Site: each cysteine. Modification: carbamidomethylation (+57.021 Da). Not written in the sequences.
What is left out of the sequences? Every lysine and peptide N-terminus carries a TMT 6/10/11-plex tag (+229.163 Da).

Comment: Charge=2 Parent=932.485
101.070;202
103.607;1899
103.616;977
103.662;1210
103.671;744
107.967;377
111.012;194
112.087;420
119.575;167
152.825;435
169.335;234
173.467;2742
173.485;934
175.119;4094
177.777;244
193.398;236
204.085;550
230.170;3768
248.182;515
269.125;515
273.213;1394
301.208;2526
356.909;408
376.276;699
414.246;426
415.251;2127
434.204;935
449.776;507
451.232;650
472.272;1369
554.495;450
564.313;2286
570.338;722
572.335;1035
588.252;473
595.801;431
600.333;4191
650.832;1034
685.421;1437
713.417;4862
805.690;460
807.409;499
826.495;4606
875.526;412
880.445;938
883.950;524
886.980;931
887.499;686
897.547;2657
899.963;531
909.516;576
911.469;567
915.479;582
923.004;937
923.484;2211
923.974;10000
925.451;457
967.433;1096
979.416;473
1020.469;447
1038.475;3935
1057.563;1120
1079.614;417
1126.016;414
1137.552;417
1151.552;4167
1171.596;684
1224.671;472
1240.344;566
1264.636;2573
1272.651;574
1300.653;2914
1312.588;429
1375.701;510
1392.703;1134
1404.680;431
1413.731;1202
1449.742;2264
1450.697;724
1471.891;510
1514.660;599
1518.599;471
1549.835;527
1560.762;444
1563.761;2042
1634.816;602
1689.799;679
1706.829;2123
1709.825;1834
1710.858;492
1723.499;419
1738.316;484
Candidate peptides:
* ANGQIIACNEIFER (0.99)
PTMs: only the fixed ones
Chemical formula: C77[13C]4H131N22[15N]O25S
Intensity explained: 66%
Protein match: 60S ribosomal protein L18a (CHLRE_01g047750v5, A8HN50)
Residues: 59-72
Protein's organism: Chlamydomonas reinhardtii
Order taken from the database: F12-E13
Peaks accounted for:
immonium Q 101.070
immonium R-17 112.087
y1 175.119
tag ion 230.170
a1 273.213
b1 301.208
b2 415.251
y3-17 434.204
y3 451.232
b3 472.272
y4 564.313
a4 572.335
b4 600.333
a5 685.421
b5 713.417
y6 807.409
b6 826.495
b7 897.547
parent-18^2 923.484
parent-17^2 923.974
y7 967.433
y8-18 1020.469
y8 1038.475
b8 1057.563
y9 1151.552
b9 1171.596
y10 1264.636
a10 1272.651
b10 1300.653
y11 1392.703
b11 1413.731
y12 1449.742
y13 1563.761

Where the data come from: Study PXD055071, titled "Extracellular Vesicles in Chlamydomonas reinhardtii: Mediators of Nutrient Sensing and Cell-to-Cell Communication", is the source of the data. The sample material stems from Chlamydomonas reinhardtii. Conditions of this sample: material: extracellular vesicles from culture medium. The proteins underwent trypsin digestion. Acquisition: HCD on Orbitrap Fusion.